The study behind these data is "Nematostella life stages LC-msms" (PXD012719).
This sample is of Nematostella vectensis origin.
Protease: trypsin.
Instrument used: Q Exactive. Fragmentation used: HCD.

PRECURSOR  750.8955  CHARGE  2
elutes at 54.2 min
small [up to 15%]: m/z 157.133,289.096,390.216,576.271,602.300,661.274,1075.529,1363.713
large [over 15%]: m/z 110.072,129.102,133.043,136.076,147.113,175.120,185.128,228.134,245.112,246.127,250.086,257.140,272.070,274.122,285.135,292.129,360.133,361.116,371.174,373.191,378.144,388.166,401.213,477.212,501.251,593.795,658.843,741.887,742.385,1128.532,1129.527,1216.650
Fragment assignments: 147.113 y1 +K; 1216.650 y11; 1363.713 y12 +F; 285.135 b2 +HF; 129.102 y1-18; 257.140 a2; 741.887 prec-18^2; 742.385 prec-17^2; 292.129 int FSG; 110.072 imm H
Match: HFSGVQEQLQTVK - good
Mods: none | Elemental formula: C66H105N19O21 | Monoisotopic mass: 1499.7732 Da | Error: +2.1 ppm | Source protein: Prolyl 4-hydroxylase alpha subunit Fe(2+) 2OG dioxygenase domain-containing protein (NEMVEDRAFT_v1g240746, A7RUA0) | Protein positions: 491-503 | Neutral mass: 1499.776 Da | Stretches of unproven order: S3-V12